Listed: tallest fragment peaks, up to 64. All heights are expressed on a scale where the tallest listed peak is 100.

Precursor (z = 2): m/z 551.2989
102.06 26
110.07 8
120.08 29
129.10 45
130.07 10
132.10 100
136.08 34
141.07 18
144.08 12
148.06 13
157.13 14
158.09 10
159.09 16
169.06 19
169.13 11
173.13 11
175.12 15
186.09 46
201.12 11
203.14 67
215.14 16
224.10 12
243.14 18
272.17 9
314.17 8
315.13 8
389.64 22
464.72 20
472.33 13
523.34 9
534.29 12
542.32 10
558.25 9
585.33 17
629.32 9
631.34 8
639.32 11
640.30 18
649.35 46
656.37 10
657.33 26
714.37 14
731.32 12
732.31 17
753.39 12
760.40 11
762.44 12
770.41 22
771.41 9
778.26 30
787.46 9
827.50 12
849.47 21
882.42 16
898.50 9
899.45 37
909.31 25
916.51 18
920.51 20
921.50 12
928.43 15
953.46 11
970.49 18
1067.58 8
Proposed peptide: ANEDKVLEAL - 99%
PTMs: none; Chemical formula: C47H80N12O18; Error: +10.8 ppm; Bonds covered: 7 of 9; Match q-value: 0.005; Cleavage: one end was not made by the enzyme; Order taken from the database: A1-N2, D4-K5
Fragment annotation: imm. E at 102.06; y1+ at 132.10; a2+ at 158.09; b2-NH3+ at 169.06; b2+ at 186.09; y2+ at 203.14; y3-H2O+ at 314.17; b3+ at 315.13; b5+ at 558.25; b6-H2O+ at 639.32; b6-NH3+ at 640.30; b6+ at 657.33; b7-NH3+ at 753.39; b7+ at 770.41; y7+ at 787.46; b8-NH3+ at 882.42; y8-H2O+ at 898.50; b8+ at 899.45; y8+ at 916.51; b9-NH3+ at 953.46; b9+ at 970.49

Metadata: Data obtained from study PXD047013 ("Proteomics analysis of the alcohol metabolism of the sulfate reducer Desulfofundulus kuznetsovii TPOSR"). Sample source (organism): Desulfofundulus sp. TPOSR. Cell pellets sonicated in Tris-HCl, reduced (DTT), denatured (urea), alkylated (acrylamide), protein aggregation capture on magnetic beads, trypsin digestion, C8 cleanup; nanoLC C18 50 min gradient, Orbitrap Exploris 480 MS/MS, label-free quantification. Sample conditions: strain: TPOSR (DSM 110707); genome: GCF_011393055.1; material: cells; treatment: methanol (20 mM) as electron donor; time: mid-exponential phase. Digestion: trypsin. Data were collected with HCD fragmentation on Orbitrap Exploris 480.